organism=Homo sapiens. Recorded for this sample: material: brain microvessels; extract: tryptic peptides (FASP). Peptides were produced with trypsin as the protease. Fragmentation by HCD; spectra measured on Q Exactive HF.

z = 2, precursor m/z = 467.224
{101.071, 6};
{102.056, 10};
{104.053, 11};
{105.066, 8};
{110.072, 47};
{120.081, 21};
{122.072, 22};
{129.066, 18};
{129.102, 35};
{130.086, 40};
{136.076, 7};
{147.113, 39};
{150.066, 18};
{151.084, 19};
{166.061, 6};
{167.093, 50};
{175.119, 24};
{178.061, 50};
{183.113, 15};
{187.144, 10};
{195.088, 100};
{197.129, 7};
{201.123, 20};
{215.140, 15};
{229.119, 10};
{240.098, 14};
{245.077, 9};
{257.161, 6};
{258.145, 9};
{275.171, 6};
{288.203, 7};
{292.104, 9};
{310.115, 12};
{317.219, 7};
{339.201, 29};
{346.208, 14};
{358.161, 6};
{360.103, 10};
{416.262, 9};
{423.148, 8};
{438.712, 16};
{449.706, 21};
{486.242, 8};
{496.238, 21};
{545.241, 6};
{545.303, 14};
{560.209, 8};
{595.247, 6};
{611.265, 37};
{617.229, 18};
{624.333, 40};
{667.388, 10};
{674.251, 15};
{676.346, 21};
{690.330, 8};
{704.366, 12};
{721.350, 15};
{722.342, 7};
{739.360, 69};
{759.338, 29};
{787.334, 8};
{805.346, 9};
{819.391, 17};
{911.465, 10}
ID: GHDYSNIK (tentative); or HGDYSNIK (speculative)
These differ by one swap of neighbours.
Peak labels for the leading candidate:
  147.113 y1 +K
  624.333 y5
  739.360 y6 +D
  438.712 y7^2 +H
  195.088 b2 +GH
  310.115 b3 +D
  560.209 b5 +YS
  674.251 b6 +N
  787.334 b7 +I
  129.102 y1-H2O
  130.086 y1-NH3
  721.350 y6-H2O
  292.104 b3-H2O
  167.093 a2
  759.338 a7
  110.072 imm(H)
  136.076 imm(Y)